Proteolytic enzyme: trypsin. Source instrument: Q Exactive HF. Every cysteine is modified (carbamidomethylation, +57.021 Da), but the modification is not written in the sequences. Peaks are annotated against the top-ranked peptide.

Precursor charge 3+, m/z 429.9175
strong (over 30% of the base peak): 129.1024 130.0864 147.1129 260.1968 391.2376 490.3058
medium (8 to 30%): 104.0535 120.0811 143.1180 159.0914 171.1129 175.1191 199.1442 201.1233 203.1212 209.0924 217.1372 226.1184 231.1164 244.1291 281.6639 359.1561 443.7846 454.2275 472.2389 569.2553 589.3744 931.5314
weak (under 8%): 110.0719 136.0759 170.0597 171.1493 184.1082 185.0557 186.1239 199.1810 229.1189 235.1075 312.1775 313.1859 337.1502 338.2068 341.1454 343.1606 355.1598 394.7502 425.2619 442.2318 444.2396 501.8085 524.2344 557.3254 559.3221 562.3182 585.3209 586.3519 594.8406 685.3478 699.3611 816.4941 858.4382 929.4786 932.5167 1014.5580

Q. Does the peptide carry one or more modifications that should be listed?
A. No modifications to list.

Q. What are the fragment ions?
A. imm. M 104.05 | y1-H2O 129.10 | y1-NH3 130.09 | y1 147.11 | internal-VV-CO 171.15 | internal-VV 199.14 | a2 201.12 | internal-VM-CO 203.12 | b2 229.12 | internal-VM 231.12 | internal-DK 244.13 | y2 260.20 | internal-NVV 313.19 | internal-DLN 343.16 | internal-DKD 359.16 | y3 391.24 | internal-DLNV 442.23 | b4-H2O 454.23 | b4 472.24 | y4 490.31 | a5 557.33 | b10-H2O^2 562.32 | b5 585.32 | y5 589.37 | b6 699.36 | y7 816.49 | y8 931.53

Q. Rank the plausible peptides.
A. IDKDLNVVMIK (0.99)

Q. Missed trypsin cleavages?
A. 1 altogether: after K3.

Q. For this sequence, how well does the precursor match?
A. The error is +3.0 ppm relative to the theoretical m/z of 429.9162.

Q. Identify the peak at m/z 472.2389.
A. Ion b4 is the peak at m/z 472.2389: the first 4 residues (IDKD), charge 1+.